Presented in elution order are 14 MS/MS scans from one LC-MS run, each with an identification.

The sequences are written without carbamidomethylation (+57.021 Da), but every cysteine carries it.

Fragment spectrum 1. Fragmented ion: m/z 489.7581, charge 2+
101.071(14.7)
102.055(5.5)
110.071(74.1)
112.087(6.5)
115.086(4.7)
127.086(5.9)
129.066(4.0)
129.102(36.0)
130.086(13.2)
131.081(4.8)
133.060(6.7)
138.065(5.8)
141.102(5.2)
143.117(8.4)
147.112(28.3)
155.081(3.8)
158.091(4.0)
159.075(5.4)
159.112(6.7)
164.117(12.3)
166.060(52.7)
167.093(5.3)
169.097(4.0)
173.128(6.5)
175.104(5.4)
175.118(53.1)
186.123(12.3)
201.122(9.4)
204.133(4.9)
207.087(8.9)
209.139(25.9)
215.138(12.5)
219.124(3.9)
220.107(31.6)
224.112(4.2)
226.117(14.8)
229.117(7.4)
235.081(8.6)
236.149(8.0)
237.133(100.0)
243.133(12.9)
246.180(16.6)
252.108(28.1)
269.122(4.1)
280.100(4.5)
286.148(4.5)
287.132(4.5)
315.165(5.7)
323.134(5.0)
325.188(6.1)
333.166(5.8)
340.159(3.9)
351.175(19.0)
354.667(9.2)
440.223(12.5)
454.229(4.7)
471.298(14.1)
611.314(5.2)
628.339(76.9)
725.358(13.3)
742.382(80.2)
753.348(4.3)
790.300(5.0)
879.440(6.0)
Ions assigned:
101.071,immonium Q
102.055,immonium E
110.071,immonium H
112.087,immonium R-NH3
158.091,y1-NH3
175.118,y1
201.122,int. VE-CO
209.139,a2
219.124,b2-H2O
224.112,int. HN-CO
226.117,int. PQ
229.117,int. VE
237.133,b2
252.108,int. HN
286.148,y2-H2O
287.132,y2-NH3
325.188,int. PQV
333.166,b3-H2O
340.159,int. NPQ
351.175,b3
440.223,y7++
454.229,int. PQVE
611.314,y5-NH3
628.339,y5
725.358,y6-NH3
742.382,y6
879.440,y7
Candidates:
#1 VHNPQVER [95%]
Formula: C41H67N15O13 | Calculated monoisotopic mass: 977.5043 Da | Bond coverage: 4 of 7 | Neutral mass: 977.502 Da

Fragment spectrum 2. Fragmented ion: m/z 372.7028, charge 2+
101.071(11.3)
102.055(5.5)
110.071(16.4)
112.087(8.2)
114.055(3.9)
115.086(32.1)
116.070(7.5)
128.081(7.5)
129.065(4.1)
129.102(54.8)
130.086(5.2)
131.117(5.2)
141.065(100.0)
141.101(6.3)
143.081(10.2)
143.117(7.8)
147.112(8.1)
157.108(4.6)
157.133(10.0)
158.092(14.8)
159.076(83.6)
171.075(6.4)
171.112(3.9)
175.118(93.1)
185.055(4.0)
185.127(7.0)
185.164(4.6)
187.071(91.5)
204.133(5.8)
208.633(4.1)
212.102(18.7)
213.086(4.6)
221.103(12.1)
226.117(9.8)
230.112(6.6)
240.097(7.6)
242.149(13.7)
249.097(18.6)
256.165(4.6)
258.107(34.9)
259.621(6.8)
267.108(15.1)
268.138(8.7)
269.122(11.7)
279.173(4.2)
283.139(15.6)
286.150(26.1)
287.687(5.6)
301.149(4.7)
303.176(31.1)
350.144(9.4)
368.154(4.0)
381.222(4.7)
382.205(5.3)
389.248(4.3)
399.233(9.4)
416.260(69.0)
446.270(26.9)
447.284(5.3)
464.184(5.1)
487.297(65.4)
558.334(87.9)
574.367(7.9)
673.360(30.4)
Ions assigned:
101.071,immonium Q
112.087,immonium R-NH3
115.086,int. AA-CO
143.081,int. AA
157.108,y1-H2O
157.133,int. AL-CO
158.092,y1-NH3
159.076,a2
175.118,y1
185.127,int. AL
187.071,b2
230.112,a3
240.097,b3-H2O
242.149,int. LQ
256.165,int. AAL
258.107,b3
286.150,y2-NH3
303.176,y2
399.233,y3-NH3
416.260,y3
487.297,y4
558.334,y5
673.360,y6
Candidates:
#1 ADAALQR [99%]
Formula: C30H53N11O11 | Calculated monoisotopic mass: 743.3926 Da | Bond coverage: 6 of 6 | Neutral mass: 743.391 Da

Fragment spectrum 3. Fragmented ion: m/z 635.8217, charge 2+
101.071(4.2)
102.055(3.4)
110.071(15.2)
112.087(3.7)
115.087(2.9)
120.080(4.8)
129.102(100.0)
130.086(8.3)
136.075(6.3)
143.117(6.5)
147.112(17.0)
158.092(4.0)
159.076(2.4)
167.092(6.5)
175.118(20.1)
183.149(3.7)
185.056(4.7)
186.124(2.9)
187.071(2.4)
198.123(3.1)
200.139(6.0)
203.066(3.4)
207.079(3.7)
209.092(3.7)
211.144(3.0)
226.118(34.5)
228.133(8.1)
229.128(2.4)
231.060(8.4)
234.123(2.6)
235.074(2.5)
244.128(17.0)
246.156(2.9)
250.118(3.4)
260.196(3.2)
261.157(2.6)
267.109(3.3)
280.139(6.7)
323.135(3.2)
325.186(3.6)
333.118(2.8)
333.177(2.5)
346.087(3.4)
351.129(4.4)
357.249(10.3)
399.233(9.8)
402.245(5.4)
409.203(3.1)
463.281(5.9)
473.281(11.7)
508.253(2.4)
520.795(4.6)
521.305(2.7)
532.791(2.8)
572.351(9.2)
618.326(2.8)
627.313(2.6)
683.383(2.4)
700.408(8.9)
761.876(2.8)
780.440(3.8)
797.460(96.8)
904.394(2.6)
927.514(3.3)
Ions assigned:
101.071,immonium Q
112.087,immonium R-NH3
158.092,y1-NH3
175.118,y1
203.066,a2
228.133,int. VAG
229.128,y2-NH3
231.060,b2
246.156,y2
325.186,int. PQV
346.087,b3
399.233,y8++
402.245,y4
463.281,y9++
473.281,y5
520.795,y10++
572.351,y6
627.313,p-NH3++
683.383,y7-NH3
700.408,y7
780.440,y8-NH3
797.460,y8
Candidates:
#1 DDDKPQVAGVAR [99%]
Formula: C52H87N17O20 | Calculated monoisotopic mass: 1269.6313 Da | Bond coverage: 9 of 11 | Neutral mass: 1269.629 Da

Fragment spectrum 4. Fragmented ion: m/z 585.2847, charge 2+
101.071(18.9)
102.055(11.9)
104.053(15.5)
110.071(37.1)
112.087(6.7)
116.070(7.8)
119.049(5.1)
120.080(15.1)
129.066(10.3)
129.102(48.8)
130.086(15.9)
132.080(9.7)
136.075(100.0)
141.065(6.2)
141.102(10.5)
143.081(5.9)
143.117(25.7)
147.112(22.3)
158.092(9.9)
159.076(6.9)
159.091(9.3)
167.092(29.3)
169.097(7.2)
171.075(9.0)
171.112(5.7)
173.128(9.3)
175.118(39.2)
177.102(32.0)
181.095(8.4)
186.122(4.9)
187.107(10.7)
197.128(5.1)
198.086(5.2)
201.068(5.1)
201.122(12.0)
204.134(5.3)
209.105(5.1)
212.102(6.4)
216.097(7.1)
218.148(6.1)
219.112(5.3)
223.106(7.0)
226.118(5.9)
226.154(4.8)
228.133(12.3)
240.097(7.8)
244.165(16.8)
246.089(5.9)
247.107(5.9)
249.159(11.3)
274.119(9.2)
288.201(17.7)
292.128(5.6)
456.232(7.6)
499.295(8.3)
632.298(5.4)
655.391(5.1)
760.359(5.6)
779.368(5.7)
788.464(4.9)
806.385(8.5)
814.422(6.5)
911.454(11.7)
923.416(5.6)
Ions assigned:
129.102,y1-H2O
130.086,y1-NH3
136.075,immonium Y
147.112,y1
173.128,a2
201.122,b2
218.148,y2
806.385,y8
Candidates:
#1 LSYDTDASVAK [90%]
Formula: C50H80N12O20 | Calculated monoisotopic mass: 1168.5612 Da | Bond coverage: 4 of 10 | Neutral mass: 1168.555 Da

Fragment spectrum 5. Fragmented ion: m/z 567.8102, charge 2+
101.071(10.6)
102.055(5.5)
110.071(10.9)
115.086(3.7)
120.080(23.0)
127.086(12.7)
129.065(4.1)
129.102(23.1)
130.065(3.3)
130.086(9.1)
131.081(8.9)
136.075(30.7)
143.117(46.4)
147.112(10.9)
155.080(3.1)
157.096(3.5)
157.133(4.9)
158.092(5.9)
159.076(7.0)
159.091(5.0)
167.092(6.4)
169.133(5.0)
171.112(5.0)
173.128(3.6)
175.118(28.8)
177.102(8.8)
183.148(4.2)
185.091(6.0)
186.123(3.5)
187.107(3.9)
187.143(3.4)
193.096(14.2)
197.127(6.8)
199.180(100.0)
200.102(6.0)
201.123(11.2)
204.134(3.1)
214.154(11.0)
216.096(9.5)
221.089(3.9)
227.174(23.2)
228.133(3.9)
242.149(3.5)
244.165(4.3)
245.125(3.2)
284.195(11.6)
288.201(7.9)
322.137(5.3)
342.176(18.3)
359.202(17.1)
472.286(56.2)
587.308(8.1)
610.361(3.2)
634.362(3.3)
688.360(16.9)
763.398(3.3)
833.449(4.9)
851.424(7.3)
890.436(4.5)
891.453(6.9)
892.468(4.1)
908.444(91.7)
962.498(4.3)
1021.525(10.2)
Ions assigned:
136.075,immonium Y
143.117,int. IG-CO
157.096,int. PS-CO
158.092,y1-NH3
171.112,int. IG
175.118,y1
185.091,int. PS
193.096,int. GY-CO
199.180,a2
221.089,int. GY
227.174,b2
245.125,y2-NH3
284.195,b3
322.137,int. GYT
342.176,y3-NH3
359.202,y3
472.286,y4
587.308,y5
688.360,y6
851.424,y7
890.436,y8-H2O
908.444,y8
1021.525,y9
Candidates:
#1 IIGYTDLPSR [99%]
Formula: C51H83N13O16 | Calculated monoisotopic mass: 1133.6081 Da | Bond coverage: 8 of 9 | Neutral mass: 1133.606 Da

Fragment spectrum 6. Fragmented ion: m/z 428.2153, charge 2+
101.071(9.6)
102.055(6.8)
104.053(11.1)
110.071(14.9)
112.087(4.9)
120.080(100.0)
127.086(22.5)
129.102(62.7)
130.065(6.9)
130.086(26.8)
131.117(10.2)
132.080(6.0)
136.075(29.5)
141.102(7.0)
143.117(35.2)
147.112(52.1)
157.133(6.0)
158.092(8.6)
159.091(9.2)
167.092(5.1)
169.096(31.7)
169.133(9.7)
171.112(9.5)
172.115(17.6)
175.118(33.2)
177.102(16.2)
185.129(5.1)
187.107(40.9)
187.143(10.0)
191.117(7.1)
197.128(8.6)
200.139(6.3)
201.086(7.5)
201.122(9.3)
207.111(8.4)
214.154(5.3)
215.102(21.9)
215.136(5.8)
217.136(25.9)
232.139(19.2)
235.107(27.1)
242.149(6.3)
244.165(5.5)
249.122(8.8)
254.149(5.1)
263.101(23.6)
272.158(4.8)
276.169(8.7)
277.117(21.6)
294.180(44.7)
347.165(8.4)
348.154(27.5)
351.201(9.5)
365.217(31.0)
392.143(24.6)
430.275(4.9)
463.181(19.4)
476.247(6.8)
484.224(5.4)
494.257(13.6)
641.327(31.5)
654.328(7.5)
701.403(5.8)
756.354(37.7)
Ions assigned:
102.055,immonium E
120.080,immonium F
129.102,y1-H2O
130.086,y1-NH3
147.112,y1
187.107,a2
215.102,b2
276.169,y2-H2O
294.180,y2
348.154,int. FEA
365.217,y3
392.143,int. DFE
463.181,int. DFEA
476.247,y4-H2O
494.257,y4
641.327,y5
756.354,y6
Candidates:
#1 VDFEAFK [99%]
Formula: C41H58N8O12 | Calculated monoisotopic mass: 854.4174 Da | Bond coverage: 6 of 6 | Neutral mass: 854.416 Da

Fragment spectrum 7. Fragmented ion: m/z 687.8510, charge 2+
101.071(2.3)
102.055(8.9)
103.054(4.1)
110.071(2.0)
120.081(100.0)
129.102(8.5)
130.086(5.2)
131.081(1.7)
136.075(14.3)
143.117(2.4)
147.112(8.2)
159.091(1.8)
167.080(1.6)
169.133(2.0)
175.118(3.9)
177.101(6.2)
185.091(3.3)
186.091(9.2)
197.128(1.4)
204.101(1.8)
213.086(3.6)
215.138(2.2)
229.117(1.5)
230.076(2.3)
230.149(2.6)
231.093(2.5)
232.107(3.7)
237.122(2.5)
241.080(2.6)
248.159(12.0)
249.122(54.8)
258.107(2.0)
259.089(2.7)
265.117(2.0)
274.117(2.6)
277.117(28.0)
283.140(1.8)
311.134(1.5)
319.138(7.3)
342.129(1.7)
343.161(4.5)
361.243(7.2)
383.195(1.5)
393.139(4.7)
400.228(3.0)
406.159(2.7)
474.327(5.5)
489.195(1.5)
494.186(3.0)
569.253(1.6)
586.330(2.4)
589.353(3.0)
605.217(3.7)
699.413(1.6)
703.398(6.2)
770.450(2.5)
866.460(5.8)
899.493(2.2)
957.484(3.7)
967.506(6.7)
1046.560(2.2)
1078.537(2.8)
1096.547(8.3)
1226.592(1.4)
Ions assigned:
101.071,immonium Q
102.055,a1
120.081,immonium F
175.118,y1
258.107,b3
311.134,b4-H2O
400.228,y3
586.330,y5
699.413,y6
770.450,y7
899.493,y8
1046.560,y9
Candidates:
#1 EGAAFEALSVPQR [99%]
Formula: C60H95N17O20 | Calculated monoisotopic mass: 1373.6939 Da | Bond coverage: 8 of 12 | Neutral mass: 1373.687 Da
Probably mixed in: FEETYNDLLTK (2+, m/z 686.83): y1 147.112, y2 248.159, b2 277.117, y3 361.243, b3 406.159, y4 474.327, y5 589.353, y6 703.398, y7 866.460, y8 967.506, y9 1096.547

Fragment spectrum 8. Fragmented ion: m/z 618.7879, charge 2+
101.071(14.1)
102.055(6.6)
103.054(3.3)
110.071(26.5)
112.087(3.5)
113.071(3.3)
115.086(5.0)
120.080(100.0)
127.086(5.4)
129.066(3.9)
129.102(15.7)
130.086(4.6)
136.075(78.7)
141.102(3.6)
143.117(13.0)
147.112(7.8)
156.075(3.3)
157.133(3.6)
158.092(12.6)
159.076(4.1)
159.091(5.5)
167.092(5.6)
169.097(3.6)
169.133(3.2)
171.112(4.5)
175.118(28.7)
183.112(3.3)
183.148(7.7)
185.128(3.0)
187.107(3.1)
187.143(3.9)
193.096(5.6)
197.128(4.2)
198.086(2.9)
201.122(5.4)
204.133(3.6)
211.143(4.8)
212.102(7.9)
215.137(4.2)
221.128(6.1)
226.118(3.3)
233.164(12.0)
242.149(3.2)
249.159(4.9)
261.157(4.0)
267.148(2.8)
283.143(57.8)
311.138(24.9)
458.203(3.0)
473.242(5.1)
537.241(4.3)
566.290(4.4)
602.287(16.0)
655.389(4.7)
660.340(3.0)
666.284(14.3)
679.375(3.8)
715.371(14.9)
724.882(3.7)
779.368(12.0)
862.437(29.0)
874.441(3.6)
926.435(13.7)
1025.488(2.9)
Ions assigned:
102.055,immonium E
112.087,immonium R-NH3
120.080,immonium F
136.075,immonium Y
158.092,y1-NH3
175.118,y1
233.164,int. FI-CO
261.157,int. FI
283.143,a2
311.138,b2
458.203,b3
473.242,y4-CH4SO
537.241,y4
602.287,y5-CH4SO
666.284,y5
715.371,y6-CH4SO
779.368,y6
862.437,y7-CH4SO
926.435,y7
Candidates:
#1 FYFIEM[Oxidation]NTR [98%]
Formula: C57H81N13O16S | Calculated monoisotopic mass: 1235.5645 Da | Bond coverage: 5 of 8 | Neutral mass: 1235.561 Da

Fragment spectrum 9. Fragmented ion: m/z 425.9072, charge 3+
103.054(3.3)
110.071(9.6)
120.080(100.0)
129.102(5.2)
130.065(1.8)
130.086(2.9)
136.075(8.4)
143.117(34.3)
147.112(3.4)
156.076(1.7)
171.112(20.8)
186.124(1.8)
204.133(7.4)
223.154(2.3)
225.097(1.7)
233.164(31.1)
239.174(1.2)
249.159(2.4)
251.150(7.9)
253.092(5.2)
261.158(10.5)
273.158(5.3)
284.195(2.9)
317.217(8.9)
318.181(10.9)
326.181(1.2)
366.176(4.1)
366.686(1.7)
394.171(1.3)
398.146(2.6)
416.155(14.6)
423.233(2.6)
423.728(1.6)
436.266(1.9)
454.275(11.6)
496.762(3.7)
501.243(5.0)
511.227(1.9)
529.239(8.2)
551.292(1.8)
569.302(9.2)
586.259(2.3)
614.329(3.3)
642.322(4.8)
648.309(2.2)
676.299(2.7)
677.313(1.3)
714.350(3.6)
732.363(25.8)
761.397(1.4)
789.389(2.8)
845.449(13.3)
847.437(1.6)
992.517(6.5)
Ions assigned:
110.071,immonium H
120.080,immonium F
129.102,y1-H2O
130.086,y1-NH3
136.075,immonium Y
143.117,a2
147.112,y1
171.112,b2
186.124,y2-H2O
204.133,y2
223.154,int. HL-CO
225.097,int. DH-CO
233.164,int. LF-CO
251.150,int. HL
253.092,int. DH
261.158,int. LF
284.195,b3
317.217,y3
318.181,int. GLF
366.176,int. DHL
366.686,y6++
416.155,int. YDH
436.266,y4-H2O
454.275,y4
496.762,y8++
529.239,int. LYDH
551.292,y5-H2O
569.302,y5
714.350,y6-H2O
732.363,y6
845.449,y7
992.517,y8
Candidates:
#1 IGLFLYDHLGK [99%]
Formula: C62H94N14O15 | Calculated monoisotopic mass: 1274.7023 Da | Bond coverage: 9 of 10 | Neutral mass: 1274.700 Da

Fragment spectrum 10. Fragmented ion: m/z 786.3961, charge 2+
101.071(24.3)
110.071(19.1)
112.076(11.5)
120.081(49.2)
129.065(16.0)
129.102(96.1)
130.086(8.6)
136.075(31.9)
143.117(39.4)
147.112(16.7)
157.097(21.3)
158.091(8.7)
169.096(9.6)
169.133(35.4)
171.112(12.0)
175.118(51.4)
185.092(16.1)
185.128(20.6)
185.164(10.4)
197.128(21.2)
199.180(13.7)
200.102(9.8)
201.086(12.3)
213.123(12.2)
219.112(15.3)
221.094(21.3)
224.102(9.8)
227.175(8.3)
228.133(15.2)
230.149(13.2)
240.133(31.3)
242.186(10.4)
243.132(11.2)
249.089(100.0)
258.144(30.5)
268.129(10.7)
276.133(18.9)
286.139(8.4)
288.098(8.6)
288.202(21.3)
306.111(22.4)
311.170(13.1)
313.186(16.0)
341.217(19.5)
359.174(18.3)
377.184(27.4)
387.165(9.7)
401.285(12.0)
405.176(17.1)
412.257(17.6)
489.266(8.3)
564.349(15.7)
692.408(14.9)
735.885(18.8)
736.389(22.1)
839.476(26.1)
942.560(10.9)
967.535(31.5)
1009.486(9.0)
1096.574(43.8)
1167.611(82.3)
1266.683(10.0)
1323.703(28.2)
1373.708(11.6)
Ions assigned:
101.071,immonium Q
120.081,immonium F
129.102,int. GV-CO
136.075,immonium Y
143.117,int. VA-CO
157.097,int. GV
158.091,y1-NH3
171.112,int. VA
175.118,y1
185.092,b2-CH4SO
199.180,int. IL-CO
201.086,int. AE
221.094,a2
227.175,int. IL
228.133,int. GVA
240.133,int. TGV-H2O
249.089,b2
258.144,int. TGV
276.133,int. QF
288.098,b3-H2O
288.202,y2
306.111,b3
377.184,a4
387.165,b4-H2O
401.285,y3
405.176,b4
564.349,y4
692.408,y5
839.476,y6
967.535,y7
1096.574,y8
1167.611,y9
1266.683,y10
1323.703,y11
Candidates:
#1 M[Oxidation]TGVAEQFQYILR [99%]
Formula: C70H110N18O21S | Calculated monoisotopic mass: 1570.7814 Da | Bond coverage: 11 of 12 | Neutral mass: 1570.778 Da

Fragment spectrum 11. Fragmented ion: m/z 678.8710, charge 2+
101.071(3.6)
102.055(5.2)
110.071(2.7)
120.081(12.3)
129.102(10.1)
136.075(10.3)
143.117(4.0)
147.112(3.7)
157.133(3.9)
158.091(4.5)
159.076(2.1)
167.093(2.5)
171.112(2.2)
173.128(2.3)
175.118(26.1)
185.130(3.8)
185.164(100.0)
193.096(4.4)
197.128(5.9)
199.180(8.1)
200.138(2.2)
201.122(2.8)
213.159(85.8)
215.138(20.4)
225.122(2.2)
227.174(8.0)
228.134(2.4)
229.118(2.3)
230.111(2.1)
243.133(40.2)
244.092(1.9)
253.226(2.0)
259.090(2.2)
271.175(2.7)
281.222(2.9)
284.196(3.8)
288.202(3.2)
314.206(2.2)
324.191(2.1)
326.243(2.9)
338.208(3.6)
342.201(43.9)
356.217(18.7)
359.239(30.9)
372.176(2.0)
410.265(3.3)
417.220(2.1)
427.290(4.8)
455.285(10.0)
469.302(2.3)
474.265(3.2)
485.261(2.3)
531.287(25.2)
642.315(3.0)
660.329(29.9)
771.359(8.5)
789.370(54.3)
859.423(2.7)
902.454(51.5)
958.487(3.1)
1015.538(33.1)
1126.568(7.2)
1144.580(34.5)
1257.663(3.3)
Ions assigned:
102.055,immonium E
158.091,y1-NH3
175.118,y1
185.164,a2
199.180,int. LL-CO
213.159,b2
215.138,int. LE-CO
225.122,int. LE-H2O
227.174,int. LL
243.133,int. LE
244.092,int. GDA
259.090,int. EE
271.175,y2-NH3
288.202,y2
314.206,a3
324.191,b3-H2O
338.208,int. LEL-H2O
342.201,b3
356.217,int. LEL
359.239,y3
372.176,int. LEE
427.290,a4
455.285,b4
469.302,int. LELL
474.265,y4
485.261,int. ELLE
531.287,y5
642.315,y6-H2O
660.329,y6
771.359,y7-H2O
789.370,y7
902.454,y8
1015.538,y9
1126.568,y10-H2O
1144.580,y10
1257.663,y11
Candidates:
#1 VLELLEEGDALR [99%]
Formula: C59H101N15O21 | Calculated monoisotopic mass: 1355.7296 Da | Bond coverage: 11 of 11 | Neutral mass: 1355.727 Da
Probably mixed in: LVAIVDVIDQNR (2+, m/z 677.89): b3 284.196, y3 417.220, y7 859.423, y8 958.487

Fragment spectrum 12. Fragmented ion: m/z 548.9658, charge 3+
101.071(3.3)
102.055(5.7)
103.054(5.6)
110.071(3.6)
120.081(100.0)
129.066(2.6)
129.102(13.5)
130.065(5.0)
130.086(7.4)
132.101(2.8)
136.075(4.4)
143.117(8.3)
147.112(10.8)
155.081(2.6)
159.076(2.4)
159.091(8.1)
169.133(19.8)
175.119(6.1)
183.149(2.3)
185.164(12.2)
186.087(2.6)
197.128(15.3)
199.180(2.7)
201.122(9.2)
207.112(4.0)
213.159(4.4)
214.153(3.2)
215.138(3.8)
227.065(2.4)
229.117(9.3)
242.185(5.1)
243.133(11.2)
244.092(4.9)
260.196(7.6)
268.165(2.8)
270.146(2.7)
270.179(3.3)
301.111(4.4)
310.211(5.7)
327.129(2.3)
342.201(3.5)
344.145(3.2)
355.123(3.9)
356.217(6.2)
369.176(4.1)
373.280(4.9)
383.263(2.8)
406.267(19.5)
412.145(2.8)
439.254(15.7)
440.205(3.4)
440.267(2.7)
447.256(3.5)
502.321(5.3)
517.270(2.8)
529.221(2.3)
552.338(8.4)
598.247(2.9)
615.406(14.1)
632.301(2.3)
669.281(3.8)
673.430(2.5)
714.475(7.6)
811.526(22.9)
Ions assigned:
101.071,immonium Q
102.055,immonium E
120.081,immonium F
129.066,int. GA
129.102,y1-H2O
130.086,y1-NH3
147.112,y1
159.076,int. AS
169.133,int. PV-CO
185.164,int. VI-CO
186.087,int. QG
197.128,int. PV
201.122,a2
213.159,int. VI
215.138,int. IE-CO
229.117,b2
242.185,y2-H2O
243.133,int. IE
244.092,int. DQ
260.196,y2
301.111,int. DQG
310.211,int. PVI
342.201,int. VIE
344.145,b3
356.217,int. IEI
373.280,y3
406.267,y7++
439.254,int. PVIE
502.321,y4
529.221,b5
552.338,int. PVIEI
615.406,y5
669.281,b7-H2O
714.475,y6
811.526,y7
Candidates:
#1 VEDQGASFPVIEILK [99%]
Formula: C75H121N17O24 | Calculated monoisotopic mass: 1643.8770 Da | Bond coverage: 10 of 14 | Neutral mass: 1643.876 Da

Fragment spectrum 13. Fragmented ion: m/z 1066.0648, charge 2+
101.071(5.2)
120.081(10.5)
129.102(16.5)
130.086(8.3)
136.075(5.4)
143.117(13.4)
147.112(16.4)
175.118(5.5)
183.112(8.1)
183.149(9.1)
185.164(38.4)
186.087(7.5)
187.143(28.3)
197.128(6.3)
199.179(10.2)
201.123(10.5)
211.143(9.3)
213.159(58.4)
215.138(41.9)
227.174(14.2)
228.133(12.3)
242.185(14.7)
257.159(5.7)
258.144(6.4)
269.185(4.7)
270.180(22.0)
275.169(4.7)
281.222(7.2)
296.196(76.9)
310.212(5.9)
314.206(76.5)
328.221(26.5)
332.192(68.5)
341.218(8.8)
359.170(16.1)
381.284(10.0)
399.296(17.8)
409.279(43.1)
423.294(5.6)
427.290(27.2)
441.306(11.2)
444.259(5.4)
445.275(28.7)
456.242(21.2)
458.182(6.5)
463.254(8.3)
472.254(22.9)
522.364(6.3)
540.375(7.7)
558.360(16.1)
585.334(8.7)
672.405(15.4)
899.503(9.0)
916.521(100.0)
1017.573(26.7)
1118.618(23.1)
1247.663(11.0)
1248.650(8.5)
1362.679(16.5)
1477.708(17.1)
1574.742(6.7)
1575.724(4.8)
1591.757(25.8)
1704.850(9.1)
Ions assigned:
101.071,immonium Q
120.081,immonium F
129.102,y1-H2O
130.086,y1-NH3
147.112,y1
183.112,int. VT-H2O
185.164,a2
186.087,int. GQ
187.143,int. TL-CO
197.128,int. TL-H2O
199.179,int. LL-CO
201.123,int. VT
213.159,b2
215.138,int. TL
227.174,int. LL
228.133,int. LN
257.159,y2-H2O
258.144,y2-NH3
275.169,y2
296.196,b3-H2O
310.212,int. TLL-H2O
314.206,b3
328.221,int. TLL
332.192,y3
341.218,int. LLN
359.170,int. PFN
399.296,a4
409.279,b4-H2O
427.290,b4
445.275,y4
456.242,int. LLND
472.254,int. PFNL
522.364,b5-H2O
540.375,b5
558.360,y5
585.334,int. PFNLI
672.405,y6
899.503,y8-NH3
916.521,y8
1017.573,y9
1118.618,y10
1247.663,y11
1362.679,y12
1477.708,y13
1574.742,y14-NH3
1591.757,y14
1704.850,y15
Candidates:
#1 LVTLLNDDETTPFNLIGQK [99%]
Formula: C95H155N23O32 | Calculated monoisotopic mass: 2130.1208 Da | Bond coverage: 16 of 18 | Neutral mass: 2130.115 Da

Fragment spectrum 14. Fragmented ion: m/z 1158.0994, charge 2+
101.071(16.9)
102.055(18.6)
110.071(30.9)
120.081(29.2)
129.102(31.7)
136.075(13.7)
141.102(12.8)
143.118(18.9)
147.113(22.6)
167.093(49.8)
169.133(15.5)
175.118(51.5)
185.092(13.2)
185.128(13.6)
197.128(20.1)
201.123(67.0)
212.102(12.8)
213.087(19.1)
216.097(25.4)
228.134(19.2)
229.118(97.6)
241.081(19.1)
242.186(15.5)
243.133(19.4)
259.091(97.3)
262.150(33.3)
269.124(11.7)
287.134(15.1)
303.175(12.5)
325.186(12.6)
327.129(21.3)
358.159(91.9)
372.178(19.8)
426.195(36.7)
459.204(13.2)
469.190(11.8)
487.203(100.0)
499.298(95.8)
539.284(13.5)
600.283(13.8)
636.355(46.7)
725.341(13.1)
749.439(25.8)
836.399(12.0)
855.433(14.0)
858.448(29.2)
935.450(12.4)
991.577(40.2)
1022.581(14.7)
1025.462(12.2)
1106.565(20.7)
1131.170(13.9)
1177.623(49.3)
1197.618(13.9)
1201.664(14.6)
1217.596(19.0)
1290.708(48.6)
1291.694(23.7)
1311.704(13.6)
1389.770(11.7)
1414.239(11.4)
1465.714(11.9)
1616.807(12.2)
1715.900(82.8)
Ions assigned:
101.071,immonium Q
102.055,immonium E
110.071,immonium H
169.133,int. PV-CO
175.118,y1
185.092,int. PD-CO
185.128,int. IA
197.128,int. PV
201.123,a2
213.087,int. PD
228.134,int. VQ
229.118,b2
241.081,int. EE-H2O
243.133,int. LE
259.091,int. EE
303.175,y2
325.186,int. PVQ
327.129,int. PDN
358.159,b3
372.178,int. LEE
426.195,int. PDNV
459.204,a4
469.190,b4-H2O
487.203,b4
499.298,y4
539.284,int. PDNVI
600.283,b5
636.355,y5
749.439,y6
858.448,y15++
991.577,y8
1025.462,b9
1177.623,y10
1290.708,y11
1389.770,y12
1715.900,y15
Candidates:
#1 DLEEIPDNVIADLEIHPVQR [99%]
Formula: C101H163N27O35 | Calculated monoisotopic mass: 2314.1805 Da | Bond coverage: 13 of 19 | Neutral mass: 2314.184 Da

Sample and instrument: Digested with trypsin. Fragmentation: HCD; instrument: Q Exactive HF.